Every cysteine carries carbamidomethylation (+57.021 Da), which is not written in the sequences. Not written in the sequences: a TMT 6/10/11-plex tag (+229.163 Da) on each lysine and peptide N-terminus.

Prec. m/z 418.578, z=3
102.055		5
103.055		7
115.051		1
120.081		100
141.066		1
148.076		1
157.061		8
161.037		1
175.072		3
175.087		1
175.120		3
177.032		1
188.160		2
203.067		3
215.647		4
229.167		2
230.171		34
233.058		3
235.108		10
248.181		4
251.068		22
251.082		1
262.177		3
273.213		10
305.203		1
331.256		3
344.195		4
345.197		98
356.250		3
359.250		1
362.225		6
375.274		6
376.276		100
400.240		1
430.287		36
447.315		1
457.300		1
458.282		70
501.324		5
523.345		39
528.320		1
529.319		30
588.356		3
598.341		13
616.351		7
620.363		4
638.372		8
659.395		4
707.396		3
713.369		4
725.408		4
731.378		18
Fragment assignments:
376.276 → y1 +K
523.345 → y2 +F
262.177 → y2^2
638.372 → y3 +D
725.408 → y4 +S
345.197 → b1 +D
458.282 → b2 +I
529.319 → b3 +A
616.351 → b4 +S
731.378 → b5 +D
359.250 → y1-NH3
620.363 → y3-H2O
707.396 → y4-H2O
598.341 → b4-H2O
713.369 → b5-H2O
430.287 → a2
501.324 → a3
588.356 → a4
175.072 → internal-SD-CO
203.067 → internal-SD
120.081 → imm. F
230.171 → cleaved tag
Peptide: DIASDFK (prob. 0.99)
Molecular formula: C51[13C]8H94N10[15N]2O17; Calculated mass: 1252.7069 Da; Explained intensity: 83%; From protein: Nebulin (Neb, A0A571BF58); Protein's organism: Mus musculus; Neutral mass: 1252.712 Da

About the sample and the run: The material is from Mus musculus. Conditions of this sample: material: skeletal muscle. Protease: trypsin. Instrument: Q Exactive HF.